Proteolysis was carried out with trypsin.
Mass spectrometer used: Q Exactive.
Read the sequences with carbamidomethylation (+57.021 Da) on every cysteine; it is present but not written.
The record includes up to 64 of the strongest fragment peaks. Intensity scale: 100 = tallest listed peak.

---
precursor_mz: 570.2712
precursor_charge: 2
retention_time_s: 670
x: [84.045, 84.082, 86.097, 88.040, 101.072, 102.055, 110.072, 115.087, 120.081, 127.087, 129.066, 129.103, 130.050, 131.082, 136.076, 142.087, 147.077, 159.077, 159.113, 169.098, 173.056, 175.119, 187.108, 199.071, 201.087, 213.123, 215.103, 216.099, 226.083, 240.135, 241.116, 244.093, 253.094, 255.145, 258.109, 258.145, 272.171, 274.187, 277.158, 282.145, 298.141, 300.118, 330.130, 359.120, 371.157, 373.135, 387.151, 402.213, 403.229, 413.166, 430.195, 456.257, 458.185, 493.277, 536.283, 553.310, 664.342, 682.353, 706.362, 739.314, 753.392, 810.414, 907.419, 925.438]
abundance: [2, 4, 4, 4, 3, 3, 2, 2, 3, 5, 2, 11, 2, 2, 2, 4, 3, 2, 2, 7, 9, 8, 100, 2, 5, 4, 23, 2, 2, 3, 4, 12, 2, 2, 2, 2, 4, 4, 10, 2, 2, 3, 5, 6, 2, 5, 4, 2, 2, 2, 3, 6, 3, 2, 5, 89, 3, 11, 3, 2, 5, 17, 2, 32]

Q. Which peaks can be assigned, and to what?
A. y1 +R 175.12; y2 +P 272.17; y4 +PS 456.26; y5 +P 553.31; y5(2+) 277.16; y6 +E 682.35; y7 +A 753.39; y8 +G 810.41; y9 +D 925.44; b2 +DV 215.10; b3 +D 330.13; b4 +G 387.15; b5 +A 458.19; y2-NH3 255.15; y5-NH3 536.28; y6-H2O 664.34; a1 88.04; a2 187.11; a5 430.20; internal GA-CO 101.07; internal GA 129.07; internal DG 173.06; internal AE 201.09; internal DGA 244.09; internal GAE 258.11; internal PPS 282.15; internal AEP 298.14; internal DGAE 373.14; immonium E-H2O 84.05; immonium E 102.06

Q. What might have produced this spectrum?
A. DVDGAEPPSPR (prob. 0.99)

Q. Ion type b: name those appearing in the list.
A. b2, b3, b4 and b5.